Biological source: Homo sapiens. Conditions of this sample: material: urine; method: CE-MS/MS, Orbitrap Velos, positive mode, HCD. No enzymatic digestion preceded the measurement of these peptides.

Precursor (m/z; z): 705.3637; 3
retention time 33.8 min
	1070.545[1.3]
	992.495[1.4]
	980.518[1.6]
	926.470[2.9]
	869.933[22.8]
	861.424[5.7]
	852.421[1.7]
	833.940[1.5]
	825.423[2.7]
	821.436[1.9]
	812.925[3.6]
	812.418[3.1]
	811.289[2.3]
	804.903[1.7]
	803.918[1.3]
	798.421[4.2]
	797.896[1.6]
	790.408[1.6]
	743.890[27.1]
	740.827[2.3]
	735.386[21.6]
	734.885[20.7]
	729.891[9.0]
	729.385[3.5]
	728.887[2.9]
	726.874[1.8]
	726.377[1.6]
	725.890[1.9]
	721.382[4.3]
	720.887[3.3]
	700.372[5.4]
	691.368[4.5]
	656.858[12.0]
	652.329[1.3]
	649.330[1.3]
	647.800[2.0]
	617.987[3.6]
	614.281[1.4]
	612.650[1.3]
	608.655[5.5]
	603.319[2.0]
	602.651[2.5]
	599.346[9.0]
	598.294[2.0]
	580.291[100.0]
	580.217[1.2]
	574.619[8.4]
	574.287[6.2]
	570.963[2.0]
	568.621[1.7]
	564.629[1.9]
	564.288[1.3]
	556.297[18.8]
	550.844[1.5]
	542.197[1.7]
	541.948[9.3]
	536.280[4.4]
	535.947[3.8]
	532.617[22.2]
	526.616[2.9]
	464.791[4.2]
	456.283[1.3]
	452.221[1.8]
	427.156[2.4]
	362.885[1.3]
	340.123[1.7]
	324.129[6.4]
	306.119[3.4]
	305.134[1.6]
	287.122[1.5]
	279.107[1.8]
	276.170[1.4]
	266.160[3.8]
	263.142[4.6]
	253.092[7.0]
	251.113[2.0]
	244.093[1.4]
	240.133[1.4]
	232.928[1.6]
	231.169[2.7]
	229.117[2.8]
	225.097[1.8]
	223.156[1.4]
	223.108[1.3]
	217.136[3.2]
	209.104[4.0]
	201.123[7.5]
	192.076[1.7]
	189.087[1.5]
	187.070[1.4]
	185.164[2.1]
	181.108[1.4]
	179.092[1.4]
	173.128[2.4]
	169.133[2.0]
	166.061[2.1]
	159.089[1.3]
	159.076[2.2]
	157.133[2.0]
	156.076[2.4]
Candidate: LKNRFLRPGDDSSHDLML
Chance of being right: 90%
Chemical formula: C91H148N28O28S | Theoretical neutral mass: 2113.0739 Da | Error: -2.2 ppm | Matched intensity: 31% | Backbone bonds with an ion: 8 of 17 | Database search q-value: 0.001 | Source protein: Prostate-specific antigen (KLK3, P07288) | Species: Homo sapiens | Order not shown by the fragments: L1-R7, P8-D10, M17-L18
What each peak is:
| m/z | ion |
|---|---|
| 263.142 | y2 |
| 340.123 | internal SHD |
| 427.156 | internal DSSH |
| 456.283 | b7-NH3(2+) |
| 464.791 | b7(2+) |
| 599.346 | b10(2+) |
| 656.858 | b11(2+) |
| 691.368 | b12-H2O(2+) |
| 700.372 | b12(2+) |
| 734.885 | b13-H2O(2+) |
| 735.386 | b13-NH3(2+) |
| 743.890 | b13(2+) |
| 803.918 | b14-NH3(2+) |
| 812.418 | b14(2+) |
| 812.925 | b14(2+) isotope |
| 861.424 | b15-NH3(2+) |
| 869.933 | b15(2+) |
| 926.470 | b16(2+) |
| 992.495 | y17-NH3(2+) |